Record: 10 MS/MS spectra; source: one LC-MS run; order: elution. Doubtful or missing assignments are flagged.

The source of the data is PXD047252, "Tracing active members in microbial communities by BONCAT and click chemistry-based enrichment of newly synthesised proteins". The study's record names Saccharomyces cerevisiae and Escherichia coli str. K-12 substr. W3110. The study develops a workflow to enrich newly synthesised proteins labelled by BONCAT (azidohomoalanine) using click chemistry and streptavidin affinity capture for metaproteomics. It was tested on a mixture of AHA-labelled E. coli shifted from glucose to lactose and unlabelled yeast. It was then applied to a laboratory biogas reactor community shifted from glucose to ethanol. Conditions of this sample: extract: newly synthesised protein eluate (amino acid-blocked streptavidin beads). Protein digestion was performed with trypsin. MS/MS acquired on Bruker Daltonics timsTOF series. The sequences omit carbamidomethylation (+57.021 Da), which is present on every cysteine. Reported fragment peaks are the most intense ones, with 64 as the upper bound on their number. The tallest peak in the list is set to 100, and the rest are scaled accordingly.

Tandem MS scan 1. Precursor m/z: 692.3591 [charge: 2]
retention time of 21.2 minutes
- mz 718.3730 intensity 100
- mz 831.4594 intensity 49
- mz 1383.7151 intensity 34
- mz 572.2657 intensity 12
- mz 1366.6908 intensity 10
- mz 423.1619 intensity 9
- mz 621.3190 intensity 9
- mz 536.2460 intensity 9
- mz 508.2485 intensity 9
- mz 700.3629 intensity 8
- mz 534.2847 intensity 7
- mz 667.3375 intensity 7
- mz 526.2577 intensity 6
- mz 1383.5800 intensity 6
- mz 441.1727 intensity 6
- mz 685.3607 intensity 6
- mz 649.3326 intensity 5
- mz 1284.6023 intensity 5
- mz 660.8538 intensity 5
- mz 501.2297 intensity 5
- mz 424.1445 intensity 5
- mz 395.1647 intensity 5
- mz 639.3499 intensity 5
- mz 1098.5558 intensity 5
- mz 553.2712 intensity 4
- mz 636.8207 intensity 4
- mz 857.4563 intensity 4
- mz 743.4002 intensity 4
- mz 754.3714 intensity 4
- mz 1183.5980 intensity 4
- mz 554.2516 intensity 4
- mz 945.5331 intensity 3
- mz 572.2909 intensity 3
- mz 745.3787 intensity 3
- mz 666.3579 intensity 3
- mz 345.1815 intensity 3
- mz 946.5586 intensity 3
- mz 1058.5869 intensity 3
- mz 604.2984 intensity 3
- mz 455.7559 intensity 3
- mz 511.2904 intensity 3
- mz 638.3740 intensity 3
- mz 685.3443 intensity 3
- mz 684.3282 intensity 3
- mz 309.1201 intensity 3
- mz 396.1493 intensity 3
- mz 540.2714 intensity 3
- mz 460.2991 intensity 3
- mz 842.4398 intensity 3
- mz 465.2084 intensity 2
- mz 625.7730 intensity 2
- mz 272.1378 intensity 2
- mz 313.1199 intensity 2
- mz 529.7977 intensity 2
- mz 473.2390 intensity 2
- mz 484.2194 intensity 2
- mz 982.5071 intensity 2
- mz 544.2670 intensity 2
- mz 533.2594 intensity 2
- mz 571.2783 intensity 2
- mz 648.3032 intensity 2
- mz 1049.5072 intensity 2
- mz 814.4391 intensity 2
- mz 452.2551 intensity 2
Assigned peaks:
534.2847	y6
621.3190	y7
718.3730	y8
831.4594	y9
1058.5869	y11
529.7977	y11^2
553.2712	b6
666.3579	b7
604.2984	y7-NH3
700.3629	y8-H2O
814.4391	y9-NH3
309.1201	b4-NH3
423.1619	b5-NH3
536.2460	b6-NH3
649.3326	b7-NH3
1383.7151	p
501.2297	int. PSSTGA
Best candidate: GAS(-18.01)QNIIPSSTGAAK [35%]

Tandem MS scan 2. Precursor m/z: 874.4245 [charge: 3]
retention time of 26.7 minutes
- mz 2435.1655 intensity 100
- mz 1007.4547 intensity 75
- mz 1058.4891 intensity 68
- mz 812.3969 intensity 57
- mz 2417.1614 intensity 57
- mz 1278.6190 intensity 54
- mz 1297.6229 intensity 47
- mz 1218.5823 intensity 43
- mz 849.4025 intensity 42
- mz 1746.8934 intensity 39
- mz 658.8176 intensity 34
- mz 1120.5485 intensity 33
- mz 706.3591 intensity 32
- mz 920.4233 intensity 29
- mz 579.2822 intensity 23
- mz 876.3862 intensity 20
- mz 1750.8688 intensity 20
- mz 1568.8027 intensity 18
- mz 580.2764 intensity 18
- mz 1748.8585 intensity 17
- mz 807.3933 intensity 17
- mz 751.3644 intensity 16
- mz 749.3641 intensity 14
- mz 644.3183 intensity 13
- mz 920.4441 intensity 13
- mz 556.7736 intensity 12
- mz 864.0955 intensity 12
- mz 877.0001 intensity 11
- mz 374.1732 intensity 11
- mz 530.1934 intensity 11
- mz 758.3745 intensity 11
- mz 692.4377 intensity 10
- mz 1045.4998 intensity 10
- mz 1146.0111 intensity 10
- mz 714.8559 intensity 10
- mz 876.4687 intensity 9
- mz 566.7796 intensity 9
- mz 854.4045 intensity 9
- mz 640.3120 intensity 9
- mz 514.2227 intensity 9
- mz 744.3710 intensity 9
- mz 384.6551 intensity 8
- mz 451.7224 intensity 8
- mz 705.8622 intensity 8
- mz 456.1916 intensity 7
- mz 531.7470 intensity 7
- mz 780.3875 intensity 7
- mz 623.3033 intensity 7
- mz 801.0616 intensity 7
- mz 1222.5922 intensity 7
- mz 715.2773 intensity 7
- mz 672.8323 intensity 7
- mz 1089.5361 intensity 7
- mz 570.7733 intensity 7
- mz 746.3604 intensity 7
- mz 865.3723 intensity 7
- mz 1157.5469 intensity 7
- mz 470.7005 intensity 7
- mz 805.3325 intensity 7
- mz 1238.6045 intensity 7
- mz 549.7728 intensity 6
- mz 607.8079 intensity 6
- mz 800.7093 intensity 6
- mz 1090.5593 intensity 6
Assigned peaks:
849.4025	y8
920.4233	y9
1007.4547	y10
1120.5485	y11
1278.6190	y13
1089.5361	y22^2
2435.1655	y24
812.3969	y24^3
1045.4998	b10
751.3644	b15^2
451.7224	y9-H2O^2
744.3710	y15-H2O^2
780.3875	y16-NH3^2
2417.1614	y24-H2O
715.2773	b7-H2O
549.7728	b11-H2O^2
Best candidate: SVPCSDSKAIAQVGTISANSDETVGK [90%]
Error: -5.1 ppm
Cleavages seen: 8 of 25
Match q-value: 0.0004
Peptide ends: one end was not made by the enzyme

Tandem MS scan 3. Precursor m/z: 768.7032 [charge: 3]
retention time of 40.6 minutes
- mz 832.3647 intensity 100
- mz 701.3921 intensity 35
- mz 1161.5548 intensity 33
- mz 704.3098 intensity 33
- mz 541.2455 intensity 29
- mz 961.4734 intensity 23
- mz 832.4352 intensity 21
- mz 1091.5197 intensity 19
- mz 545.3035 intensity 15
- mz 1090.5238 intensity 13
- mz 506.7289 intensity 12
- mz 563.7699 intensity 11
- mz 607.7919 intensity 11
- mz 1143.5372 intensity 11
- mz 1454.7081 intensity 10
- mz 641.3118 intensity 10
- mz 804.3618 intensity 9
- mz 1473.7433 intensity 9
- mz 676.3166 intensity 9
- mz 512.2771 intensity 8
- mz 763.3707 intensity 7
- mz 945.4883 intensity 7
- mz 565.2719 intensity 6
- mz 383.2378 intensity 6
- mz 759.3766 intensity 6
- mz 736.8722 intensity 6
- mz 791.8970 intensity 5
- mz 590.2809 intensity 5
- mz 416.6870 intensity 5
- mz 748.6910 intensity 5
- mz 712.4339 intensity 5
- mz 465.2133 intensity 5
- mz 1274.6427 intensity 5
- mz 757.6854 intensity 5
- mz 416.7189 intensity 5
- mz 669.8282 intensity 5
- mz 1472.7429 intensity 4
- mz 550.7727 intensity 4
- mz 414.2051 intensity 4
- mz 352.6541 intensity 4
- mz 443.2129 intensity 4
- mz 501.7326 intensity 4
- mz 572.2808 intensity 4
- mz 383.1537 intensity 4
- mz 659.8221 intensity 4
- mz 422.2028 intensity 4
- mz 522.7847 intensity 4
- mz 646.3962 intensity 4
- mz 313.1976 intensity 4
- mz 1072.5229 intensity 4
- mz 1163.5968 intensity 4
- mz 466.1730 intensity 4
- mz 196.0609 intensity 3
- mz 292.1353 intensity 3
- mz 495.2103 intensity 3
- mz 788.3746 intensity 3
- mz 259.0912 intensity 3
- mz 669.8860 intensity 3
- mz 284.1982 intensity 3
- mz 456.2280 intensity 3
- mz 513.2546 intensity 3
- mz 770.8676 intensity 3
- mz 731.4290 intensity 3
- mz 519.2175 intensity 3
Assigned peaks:
545.3035	y4
701.3921	y6
832.4352	y7
416.7189	y7^2
961.4734	y8
1090.5238	y9
1161.5548	y10
1274.6427	y11
1472.7429	y13
736.8722	y13^2
541.2455	b6
704.3098	b7
832.3647	b8
1143.5372	b11
414.2051	y3-H2O
1072.5229	y9-H2O
572.2808	y10-H2O^2
1454.7081	y13-H2O
791.8970	y14-H2O^2
259.0912	int. EE
443.2129	int. LAEE
641.3118	int. PTLAEE
Best candidate: M(+15.99)PS(-18.01)AVGYQPTLAEEMGVLQER [80%]

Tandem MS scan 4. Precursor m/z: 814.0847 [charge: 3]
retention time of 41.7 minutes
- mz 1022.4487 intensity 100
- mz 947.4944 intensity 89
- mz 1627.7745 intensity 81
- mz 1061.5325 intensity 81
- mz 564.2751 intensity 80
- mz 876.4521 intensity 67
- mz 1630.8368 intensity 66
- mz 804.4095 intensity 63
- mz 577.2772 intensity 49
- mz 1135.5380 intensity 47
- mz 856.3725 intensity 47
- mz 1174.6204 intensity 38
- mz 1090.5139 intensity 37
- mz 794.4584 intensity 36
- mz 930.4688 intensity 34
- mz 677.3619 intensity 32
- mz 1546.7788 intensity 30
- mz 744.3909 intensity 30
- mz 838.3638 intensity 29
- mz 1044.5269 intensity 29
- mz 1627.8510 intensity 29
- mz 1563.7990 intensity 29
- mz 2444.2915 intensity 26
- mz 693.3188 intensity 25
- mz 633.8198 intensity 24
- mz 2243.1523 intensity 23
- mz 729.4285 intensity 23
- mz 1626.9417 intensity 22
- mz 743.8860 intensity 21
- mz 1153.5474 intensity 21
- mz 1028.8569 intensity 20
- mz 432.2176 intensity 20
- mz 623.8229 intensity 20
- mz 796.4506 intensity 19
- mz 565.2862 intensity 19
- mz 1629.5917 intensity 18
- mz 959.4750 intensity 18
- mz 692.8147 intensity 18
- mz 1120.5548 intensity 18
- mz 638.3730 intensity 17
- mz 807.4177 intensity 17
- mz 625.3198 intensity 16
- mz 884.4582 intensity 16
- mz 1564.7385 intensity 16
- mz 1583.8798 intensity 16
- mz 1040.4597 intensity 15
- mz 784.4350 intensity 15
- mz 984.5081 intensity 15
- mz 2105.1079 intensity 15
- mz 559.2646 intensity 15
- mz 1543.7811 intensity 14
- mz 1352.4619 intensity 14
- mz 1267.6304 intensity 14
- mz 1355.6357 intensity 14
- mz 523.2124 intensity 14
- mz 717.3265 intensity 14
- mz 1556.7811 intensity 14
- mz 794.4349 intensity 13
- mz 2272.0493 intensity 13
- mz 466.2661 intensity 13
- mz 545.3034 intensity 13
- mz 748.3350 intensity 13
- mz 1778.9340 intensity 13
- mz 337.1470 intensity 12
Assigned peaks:
564.2751	y4
677.3619	y5
876.4521	y7
947.4944	y8
1061.5325	y9
1174.6204	y10
856.3725	b8
1040.4597	b10
1153.5474	b11
930.4688	y8-NH3
1044.5269	y9-NH3
784.4350	y14-NH3^2
337.1470	b3-NH3
523.2124	b5-NH3
838.3638	b8-H2O
1022.4487	b10-H2O
1135.5380	b11-H2O
1546.7788	b15-H2O
Best candidate: QPQDATTNPSLILNAAQIPEYR [90%]
Error: -2.9 ppm
Cleavages seen: 9 of 21
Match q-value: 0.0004
Peptide ends: one end was not made by the enzyme

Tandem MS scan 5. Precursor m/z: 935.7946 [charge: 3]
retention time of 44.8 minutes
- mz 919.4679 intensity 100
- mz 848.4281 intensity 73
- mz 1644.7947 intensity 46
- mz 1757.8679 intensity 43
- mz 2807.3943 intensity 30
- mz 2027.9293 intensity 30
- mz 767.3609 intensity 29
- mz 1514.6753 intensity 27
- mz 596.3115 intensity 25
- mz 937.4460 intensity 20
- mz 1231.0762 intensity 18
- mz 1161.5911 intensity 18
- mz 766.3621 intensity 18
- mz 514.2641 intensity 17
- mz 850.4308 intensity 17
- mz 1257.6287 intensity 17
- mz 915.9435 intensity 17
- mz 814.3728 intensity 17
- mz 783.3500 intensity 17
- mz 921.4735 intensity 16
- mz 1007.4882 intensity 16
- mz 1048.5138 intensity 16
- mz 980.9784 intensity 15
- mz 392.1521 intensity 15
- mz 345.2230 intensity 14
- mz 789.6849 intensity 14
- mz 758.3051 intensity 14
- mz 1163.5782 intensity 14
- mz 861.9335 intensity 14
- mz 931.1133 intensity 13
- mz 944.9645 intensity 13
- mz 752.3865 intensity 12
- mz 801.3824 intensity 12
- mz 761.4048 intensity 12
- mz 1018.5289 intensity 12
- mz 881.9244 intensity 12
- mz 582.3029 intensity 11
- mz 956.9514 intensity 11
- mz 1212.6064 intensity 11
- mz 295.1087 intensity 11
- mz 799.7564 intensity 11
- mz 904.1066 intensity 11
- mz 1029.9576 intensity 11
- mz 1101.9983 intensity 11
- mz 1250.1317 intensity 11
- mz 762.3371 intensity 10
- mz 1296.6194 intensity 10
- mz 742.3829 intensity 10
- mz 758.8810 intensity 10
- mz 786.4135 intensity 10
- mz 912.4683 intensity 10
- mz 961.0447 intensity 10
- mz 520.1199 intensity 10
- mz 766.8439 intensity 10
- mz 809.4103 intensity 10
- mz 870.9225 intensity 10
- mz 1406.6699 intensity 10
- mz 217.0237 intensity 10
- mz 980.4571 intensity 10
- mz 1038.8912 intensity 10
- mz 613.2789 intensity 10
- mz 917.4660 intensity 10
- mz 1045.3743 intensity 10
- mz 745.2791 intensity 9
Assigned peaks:
345.2230	y3
761.4048	y7
848.4281	y8
919.4679	y9
1048.5138	y10
1161.5911	y11
742.3829	b6
912.4683	b8
766.3621	b13^2
1644.7947	b14
1757.8679	b15
1231.0762	b22^2
1257.6287	y12-NH3
881.9244	y16-NH3^2
596.3115	b5-NH3
1514.6753	b13-NH3
814.3728	b14-NH3^2
870.9225	b15-NH3^2
2027.9293	b18-NH3
Best candidate: KIENQEGLNNFDEILEASDGIMVAR [90%]
Error: -1.1 ppm
Cleavages seen: 9 of 24
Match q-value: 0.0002
Peptide ends: one end was not made by the enzyme

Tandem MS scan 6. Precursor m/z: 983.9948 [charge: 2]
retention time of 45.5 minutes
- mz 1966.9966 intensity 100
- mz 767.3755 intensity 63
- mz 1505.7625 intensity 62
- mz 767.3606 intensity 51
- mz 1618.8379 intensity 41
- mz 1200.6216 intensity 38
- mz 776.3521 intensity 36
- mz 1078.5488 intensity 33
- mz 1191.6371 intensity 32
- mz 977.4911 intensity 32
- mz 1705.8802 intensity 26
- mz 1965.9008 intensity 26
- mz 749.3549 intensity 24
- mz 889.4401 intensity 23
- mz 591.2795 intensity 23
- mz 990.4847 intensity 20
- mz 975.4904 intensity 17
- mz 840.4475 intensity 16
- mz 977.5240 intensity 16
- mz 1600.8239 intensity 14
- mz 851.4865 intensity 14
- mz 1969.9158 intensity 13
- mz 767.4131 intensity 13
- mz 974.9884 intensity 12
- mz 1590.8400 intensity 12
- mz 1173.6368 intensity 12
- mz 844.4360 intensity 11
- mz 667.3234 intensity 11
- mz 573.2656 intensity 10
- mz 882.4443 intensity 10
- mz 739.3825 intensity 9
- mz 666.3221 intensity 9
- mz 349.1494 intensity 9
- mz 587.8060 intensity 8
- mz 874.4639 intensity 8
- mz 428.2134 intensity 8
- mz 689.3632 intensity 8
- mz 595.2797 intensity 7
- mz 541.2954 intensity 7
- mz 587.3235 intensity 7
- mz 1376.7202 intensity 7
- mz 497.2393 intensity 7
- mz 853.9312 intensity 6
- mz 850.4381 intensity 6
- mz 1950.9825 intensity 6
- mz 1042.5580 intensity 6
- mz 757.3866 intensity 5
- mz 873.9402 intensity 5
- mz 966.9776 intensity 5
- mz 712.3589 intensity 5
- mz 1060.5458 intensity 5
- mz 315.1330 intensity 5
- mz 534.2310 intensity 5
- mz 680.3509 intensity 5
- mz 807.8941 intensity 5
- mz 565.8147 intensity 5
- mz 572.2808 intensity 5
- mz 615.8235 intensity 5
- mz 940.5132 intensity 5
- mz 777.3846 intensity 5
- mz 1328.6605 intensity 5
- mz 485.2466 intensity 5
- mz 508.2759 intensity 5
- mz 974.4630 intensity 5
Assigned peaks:
349.1494	y3
591.2795	y5
776.3521	y7
889.4401	y8
990.4847	y9
1200.6216	y11
595.2797	b5
666.3221	b6
767.3755	b7
977.4911	b9
1078.5488	b10
1191.6371	b11
1376.7202	b13
1505.7625	b14
1618.8379	b15
1705.8802	b16
573.2656	y5-H2O
749.3549	b7-H2O
1060.5458	b10-H2O
1173.6368	b11-H2O
587.3235	b11-H2O^2
587.8060	b11-NH3^2
615.8235	b12-H2O^2
680.3509	b13-NH3^2
1600.8239	b15-H2O
844.4360	b16-H2O^2
1590.8400	a15
974.9884	p-H2O^2
975.4904	p-NH3^2
428.2134	int. LQDA
Best candidate: THLQDATPLTLGQEISGW [99%]
Error: -2.3 ppm
Cleavages seen: 10 of 17
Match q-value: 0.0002
Peptide ends: one end was not made by the enzyme

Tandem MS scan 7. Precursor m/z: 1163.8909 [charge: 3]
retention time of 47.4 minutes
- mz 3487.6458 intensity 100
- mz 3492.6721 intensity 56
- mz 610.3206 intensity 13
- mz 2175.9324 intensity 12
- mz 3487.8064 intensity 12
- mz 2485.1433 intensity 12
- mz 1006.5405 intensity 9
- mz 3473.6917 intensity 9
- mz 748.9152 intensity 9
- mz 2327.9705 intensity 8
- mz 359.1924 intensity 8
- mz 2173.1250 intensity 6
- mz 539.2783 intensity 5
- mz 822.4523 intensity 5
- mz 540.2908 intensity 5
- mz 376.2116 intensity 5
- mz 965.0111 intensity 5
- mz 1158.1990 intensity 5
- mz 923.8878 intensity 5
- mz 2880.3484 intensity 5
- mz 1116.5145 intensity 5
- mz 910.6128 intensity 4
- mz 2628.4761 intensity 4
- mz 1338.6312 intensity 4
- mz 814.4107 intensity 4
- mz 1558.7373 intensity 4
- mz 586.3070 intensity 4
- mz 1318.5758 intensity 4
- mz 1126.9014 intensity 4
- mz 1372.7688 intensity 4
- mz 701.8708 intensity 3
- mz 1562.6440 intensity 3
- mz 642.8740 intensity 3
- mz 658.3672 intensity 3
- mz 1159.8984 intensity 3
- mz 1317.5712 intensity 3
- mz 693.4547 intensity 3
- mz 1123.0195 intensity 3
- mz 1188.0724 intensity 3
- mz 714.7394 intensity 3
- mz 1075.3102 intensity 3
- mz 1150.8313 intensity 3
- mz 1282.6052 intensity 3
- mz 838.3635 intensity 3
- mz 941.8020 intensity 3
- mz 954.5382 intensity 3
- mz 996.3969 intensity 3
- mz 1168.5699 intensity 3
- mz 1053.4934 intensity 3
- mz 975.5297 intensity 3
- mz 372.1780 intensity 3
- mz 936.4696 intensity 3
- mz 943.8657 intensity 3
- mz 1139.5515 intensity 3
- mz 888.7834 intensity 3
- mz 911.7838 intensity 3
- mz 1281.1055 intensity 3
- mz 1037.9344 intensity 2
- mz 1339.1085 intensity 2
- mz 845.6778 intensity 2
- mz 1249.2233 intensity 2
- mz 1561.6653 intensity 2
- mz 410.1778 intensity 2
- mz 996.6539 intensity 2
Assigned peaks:
376.2116	y3
539.2783	y4
610.3206	y5
814.4107	y7
1317.5712	y11
1561.6653	y13
923.8878	y16^2
2175.9324	y19
2485.1433	y22
372.1780	b3
586.3070	b5
822.4523	b14^2
965.0111	b17^2
2173.1250	b19
1188.0724	b21^2
1281.1055	b22^2
1338.6312	b23^2
2880.3484	b25
359.1924	y3-NH3
748.9152	b13-H2O^2
1158.1990	p-NH3^3
1318.5758	y11 isotope
Best candidate: LEELTKQYPIVSIEDGLDESDWDGFAYQTK [90%]
Error: -0.1 ppm
Cleavages seen: 13 of 29
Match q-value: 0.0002
Peptide ends: one end was not made by the enzyme

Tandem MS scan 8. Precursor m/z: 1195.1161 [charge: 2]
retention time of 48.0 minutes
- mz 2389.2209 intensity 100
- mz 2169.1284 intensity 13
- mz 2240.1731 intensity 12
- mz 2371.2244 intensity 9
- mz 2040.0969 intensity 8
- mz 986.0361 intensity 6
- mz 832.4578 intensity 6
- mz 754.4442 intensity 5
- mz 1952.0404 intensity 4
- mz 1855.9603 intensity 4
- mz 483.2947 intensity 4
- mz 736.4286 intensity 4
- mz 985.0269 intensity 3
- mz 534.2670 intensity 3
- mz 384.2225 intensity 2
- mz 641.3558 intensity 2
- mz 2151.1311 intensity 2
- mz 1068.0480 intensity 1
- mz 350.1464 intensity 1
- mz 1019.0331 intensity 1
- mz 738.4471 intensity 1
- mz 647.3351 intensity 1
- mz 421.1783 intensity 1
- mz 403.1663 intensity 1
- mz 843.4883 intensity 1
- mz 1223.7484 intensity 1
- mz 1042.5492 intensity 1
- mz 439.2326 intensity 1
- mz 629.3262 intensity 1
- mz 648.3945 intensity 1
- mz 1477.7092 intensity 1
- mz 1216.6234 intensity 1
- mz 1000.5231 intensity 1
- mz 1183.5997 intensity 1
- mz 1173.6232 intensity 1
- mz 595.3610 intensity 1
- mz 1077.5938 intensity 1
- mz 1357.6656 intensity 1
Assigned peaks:
421.1783	y4
534.2670	y5
647.3351	y6
832.4578	y8
1477.7092	y14
384.2225	b4
483.2947	b5
641.3558	b7
754.4442	b8
1357.6656	b14
1855.9603	b19
985.0269	b20^2
2040.0969	b21
2169.1284	b22
2240.1731	b23
403.1663	y4-H2O
629.3262	y6-H2O
736.4286	b8-H2O
1952.0404	b20-NH3
2151.1311	b22-H2O
2389.2209	p
Best candidate: AIAQVGTISANSDETVGKLIAEAM [99%]
Error: -1.3 ppm
Cleavages seen: 13 of 23
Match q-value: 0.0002
Peptide ends: one end was not made by the enzyme

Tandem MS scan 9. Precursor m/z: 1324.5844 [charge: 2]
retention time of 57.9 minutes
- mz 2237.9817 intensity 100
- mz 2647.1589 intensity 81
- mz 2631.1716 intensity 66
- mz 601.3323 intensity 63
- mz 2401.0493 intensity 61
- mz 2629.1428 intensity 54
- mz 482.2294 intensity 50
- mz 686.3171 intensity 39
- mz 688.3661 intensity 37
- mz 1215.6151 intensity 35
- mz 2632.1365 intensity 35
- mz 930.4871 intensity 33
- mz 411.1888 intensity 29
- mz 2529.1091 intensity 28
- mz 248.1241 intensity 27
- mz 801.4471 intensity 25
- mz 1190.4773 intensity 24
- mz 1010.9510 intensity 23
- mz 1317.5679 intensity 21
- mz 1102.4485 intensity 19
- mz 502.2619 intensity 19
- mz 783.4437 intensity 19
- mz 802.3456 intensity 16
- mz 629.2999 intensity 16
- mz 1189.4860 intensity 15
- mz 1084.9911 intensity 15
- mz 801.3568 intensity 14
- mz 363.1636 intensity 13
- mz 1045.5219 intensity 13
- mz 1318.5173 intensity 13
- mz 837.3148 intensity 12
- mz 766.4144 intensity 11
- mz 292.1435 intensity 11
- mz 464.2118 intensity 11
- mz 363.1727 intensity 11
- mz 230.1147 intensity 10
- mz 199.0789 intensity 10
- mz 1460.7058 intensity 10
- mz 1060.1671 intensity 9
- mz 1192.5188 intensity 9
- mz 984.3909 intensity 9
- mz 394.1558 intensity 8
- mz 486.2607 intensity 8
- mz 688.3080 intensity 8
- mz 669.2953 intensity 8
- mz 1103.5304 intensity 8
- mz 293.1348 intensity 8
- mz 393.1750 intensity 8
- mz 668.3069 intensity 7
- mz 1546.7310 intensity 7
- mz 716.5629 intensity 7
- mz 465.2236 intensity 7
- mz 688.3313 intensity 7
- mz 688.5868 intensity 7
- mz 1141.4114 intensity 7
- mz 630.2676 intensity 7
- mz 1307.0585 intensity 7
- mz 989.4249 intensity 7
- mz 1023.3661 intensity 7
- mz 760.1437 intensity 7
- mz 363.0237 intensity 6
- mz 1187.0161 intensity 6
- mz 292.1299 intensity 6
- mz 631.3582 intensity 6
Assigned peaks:
248.1241	y2
411.1888	y3
482.2294	y4
629.2999	y5
686.3171	y6
801.3568	y7
1102.4485	y9
1189.4860	y10
1318.5173	y11
292.1299	b2
502.2619	b4
601.3323	b5
688.3661	b6
801.4471	b7
930.4871	b8
1045.5219	b9
1215.6151	b11
1546.7310	b14
2237.9817	b20
2401.0493	b21
2529.1091	b22
230.1147	y2-H2O
393.1750	y3-H2O
394.1558	y3-NH3
464.2118	y4-H2O
668.3069	y6-H2O
669.2953	y6-NH3
783.4437	b7-H2O
363.1636	int. AYQ
Best candidate: QYPIVSIEDGLDESDWDGFAYQT [85%] / YQPIVSIEDGLDESDWDGFAYQT [10%]
Error: -2.3 ppm
Cleavages seen: 18 of 22
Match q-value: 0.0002
Peptide ends: one end was not made by the enzyme

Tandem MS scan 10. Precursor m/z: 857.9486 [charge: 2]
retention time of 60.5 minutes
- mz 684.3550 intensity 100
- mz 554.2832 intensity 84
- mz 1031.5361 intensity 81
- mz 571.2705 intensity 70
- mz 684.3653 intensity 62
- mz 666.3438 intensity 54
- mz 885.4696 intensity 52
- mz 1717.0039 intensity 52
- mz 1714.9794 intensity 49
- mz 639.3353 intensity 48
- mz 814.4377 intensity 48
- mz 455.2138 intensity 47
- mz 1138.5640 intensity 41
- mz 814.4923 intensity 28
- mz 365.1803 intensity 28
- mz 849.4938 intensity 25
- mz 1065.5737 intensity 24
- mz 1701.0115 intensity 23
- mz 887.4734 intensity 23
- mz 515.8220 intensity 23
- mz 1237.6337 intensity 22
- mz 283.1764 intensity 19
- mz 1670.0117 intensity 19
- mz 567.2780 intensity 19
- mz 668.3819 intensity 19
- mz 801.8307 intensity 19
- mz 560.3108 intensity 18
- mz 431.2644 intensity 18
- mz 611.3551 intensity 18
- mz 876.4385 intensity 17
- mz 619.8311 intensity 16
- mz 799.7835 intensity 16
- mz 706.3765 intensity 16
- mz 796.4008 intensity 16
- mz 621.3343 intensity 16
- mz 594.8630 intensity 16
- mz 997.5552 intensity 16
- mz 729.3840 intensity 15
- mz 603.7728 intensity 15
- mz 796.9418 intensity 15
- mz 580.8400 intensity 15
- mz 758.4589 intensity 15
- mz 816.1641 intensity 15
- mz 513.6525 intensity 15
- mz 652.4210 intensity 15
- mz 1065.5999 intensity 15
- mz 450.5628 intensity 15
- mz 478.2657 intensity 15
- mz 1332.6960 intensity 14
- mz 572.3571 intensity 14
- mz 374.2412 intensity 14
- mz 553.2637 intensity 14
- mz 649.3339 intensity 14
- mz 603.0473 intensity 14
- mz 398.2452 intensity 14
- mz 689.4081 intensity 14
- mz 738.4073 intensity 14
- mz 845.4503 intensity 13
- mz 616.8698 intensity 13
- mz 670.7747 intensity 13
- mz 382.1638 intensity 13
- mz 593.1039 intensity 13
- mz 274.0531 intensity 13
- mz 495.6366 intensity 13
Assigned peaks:
365.1803	y3
478.2657	y4
706.3765	y6
1031.5361	y9
571.2705	b6
684.3550	b7
1138.5640	b11
1237.6337	b12
560.3108	y5-NH3
553.2637	b6-H2O
666.3438	b7-H2O
1332.6960	b13-H2O
431.2644	int. VIFA
455.2138	int. PVEE
554.2832	int. PVEEV
Best candidate: GDLGVEIPVEEVIFAQ [90%]
Error: +0.1 ppm
Cleavages seen: 6 of 15
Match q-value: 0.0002
Peptide ends: one end was not made by the enzyme